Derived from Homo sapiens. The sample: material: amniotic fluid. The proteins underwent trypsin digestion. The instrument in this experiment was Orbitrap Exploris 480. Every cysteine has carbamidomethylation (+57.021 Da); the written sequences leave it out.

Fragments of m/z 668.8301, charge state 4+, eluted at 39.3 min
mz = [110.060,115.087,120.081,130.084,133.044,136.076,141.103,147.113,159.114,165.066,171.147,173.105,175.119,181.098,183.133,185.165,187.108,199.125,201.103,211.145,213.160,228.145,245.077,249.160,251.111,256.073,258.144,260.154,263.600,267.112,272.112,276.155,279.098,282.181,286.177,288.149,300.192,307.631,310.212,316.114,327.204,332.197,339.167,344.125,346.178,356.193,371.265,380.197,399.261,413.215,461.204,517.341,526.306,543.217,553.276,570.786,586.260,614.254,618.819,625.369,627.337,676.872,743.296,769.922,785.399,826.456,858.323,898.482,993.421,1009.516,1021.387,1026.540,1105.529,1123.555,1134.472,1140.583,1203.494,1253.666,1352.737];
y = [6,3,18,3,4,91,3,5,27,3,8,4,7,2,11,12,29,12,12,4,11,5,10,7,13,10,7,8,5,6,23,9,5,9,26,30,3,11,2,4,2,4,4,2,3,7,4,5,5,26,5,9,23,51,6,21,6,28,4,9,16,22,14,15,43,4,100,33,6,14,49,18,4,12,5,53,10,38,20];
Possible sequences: no reliable match